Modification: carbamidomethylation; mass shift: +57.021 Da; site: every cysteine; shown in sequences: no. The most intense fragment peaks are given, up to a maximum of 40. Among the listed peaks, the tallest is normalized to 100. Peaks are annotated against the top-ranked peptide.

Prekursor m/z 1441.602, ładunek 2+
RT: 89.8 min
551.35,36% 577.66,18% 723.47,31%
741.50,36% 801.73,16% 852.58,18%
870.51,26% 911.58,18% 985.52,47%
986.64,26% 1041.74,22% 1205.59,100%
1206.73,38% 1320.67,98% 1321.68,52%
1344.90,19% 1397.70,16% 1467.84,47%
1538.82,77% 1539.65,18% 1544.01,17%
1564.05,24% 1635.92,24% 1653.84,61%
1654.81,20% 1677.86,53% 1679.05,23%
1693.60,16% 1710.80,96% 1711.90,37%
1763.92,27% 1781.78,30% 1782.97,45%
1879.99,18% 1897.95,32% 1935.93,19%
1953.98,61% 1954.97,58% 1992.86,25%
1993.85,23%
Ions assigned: [(551.35, "y5"), (723.47, "y7 +GD"), (870.51, "y8 +F"), (985.52, "y9 +D"), (1205.59, "y11 +GY"), (1320.67, "y12 +D"), (1467.84, "y13 +F"), (1538.82, "y14 +A"), (1653.84, "y15 +D"), (1710.80, "y16 +G"), (1781.78, "y17 +A"), (1953.98, "y19 +GD"), (986.64, "b9"), (1344.90, "b13"), (1677.86, "b16 +AFD"), (1897.95, "b18 +GY"), (852.58, "y8-H2O"), (1935.93, "y19-H2O"), (1992.86, "y20-H2O"), (741.50, "b6-H2O"), (911.58, "b8-H2O"), (1397.70, "b14-H2O"), (1879.99, "b18-H2O"), (1206.73, "y11 isotope"), (1321.68, "y12 isotope"), (1539.65, "y14 isotope"), (1654.81, "y15 isotope"), (1679.05, "b16 isotope"), (1711.90, "y16 isotope"), (1954.97, "y19 isotope")]
Likeliest peptide: LTYAYFIGGDAGDAFDGYDFGDDSSDK (confident)
Matched intensity: 84%
Bond coverage: 13 of 26
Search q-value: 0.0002

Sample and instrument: Sample from Ovis aries. Enzyme: trypsin. Analysis was carried out on LTQ Orbitrap Velos. Low-resolution MS/MS; allow 0.5 m/z on fragment masses.